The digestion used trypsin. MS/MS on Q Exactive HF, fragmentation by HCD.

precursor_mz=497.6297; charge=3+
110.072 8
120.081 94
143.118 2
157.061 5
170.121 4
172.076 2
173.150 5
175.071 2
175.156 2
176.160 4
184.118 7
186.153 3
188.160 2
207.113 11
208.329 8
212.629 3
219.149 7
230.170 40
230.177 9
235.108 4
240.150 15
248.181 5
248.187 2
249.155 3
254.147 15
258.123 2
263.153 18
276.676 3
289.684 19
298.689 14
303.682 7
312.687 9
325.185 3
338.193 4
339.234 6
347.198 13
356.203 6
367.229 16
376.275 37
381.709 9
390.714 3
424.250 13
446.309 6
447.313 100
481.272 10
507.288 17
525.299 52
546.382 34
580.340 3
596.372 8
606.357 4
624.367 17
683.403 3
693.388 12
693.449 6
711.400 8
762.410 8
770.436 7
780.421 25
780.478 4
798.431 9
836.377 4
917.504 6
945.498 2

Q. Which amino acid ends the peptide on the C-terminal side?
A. Lysine [K].

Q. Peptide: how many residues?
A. 10 residues long.

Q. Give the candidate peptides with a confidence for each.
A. [TMT6plex]-HGTVSSFVAK[TMT6plex]
ID confidence: very strong
Also possible: -

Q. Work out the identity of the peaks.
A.
376.275 y1 +K[TMT6plex]
447.313 y2 +A
546.382 y3 +V
693.449 y4 +F
780.478 y5 +S
367.229 b1 +[TMT6plex]-H
184.118 b1(2+)
424.250 b2 +G
212.629 b2(2+)
525.299 b3 +T
263.153 b3(2+)
624.367 b4 +V
312.687 b4(2+)
711.400 b5 +S
356.203 b5(2+)
798.431 b6 +S
945.498 b7 +F
507.288 b3-H2O
254.147 b3-H2O(2+)
606.357 b4-H2O
303.682 b4-H2O(2+)
693.388 b5-H2O
347.198 b5-H2O(2+)
780.421 b6-H2O
390.714 b6-H2O(2+)
339.234 a1
596.372 a4
683.403 a5
770.436 a6
917.504 a7
157.061 int SS-H2O
175.071 int SS
207.113 int SF-CO
235.108 int SF
110.072 immonium H
120.081 immonium F
230.170 tag ion